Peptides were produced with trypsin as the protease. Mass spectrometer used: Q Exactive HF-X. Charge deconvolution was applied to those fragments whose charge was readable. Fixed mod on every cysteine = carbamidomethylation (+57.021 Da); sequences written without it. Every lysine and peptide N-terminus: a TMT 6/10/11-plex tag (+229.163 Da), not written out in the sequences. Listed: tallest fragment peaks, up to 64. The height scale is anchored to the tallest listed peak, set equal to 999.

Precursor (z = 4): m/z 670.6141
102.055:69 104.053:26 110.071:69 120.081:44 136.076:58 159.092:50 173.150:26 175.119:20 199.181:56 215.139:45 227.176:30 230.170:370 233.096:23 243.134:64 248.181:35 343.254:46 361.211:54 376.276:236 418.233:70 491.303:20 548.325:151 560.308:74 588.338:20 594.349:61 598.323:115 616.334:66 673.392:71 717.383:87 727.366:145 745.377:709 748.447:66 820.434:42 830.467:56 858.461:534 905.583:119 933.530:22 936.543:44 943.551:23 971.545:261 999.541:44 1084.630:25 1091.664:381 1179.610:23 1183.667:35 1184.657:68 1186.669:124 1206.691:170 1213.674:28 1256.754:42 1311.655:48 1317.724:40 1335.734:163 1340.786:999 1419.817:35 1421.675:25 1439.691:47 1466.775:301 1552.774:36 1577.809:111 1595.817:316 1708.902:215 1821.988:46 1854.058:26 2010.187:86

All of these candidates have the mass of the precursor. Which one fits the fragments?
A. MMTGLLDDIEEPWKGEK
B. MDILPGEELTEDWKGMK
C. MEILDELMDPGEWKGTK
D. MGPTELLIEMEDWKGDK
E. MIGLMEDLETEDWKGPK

Final answer: D, MGPTELLIEMEDWKGDK. Count of matched b and y ions: 2 for A, 2 for B, 2 for C, 19 for D and 2 for E.

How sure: 0.99
Annotated peaks:
mz,ion
102.055,Imm-E
104.053,Imm-M
159.092,Imm-W
199.181,internal LL-CO
215.139,internal EL-CO
227.176,internal LL
230.170,intact tag
243.134,internal EL
361.211,b1
376.276,y1
418.233,b2
491.303,y2
548.325,y3
588.338,a4
598.323,b4-H2O
616.334,b4
717.383,a5
727.366,b5-H2O
745.377,b5
830.467,a6
858.461,b6
905.583,y4
943.551,a7
971.545,b7
1084.630,b8
1091.664,y5
1206.691,y6
1213.674,b9
1317.724,y7-H2O
1335.734,y7
1466.775,y8
1577.809,y9-H2O
1595.817,y9
1708.902,y10
1821.988,y11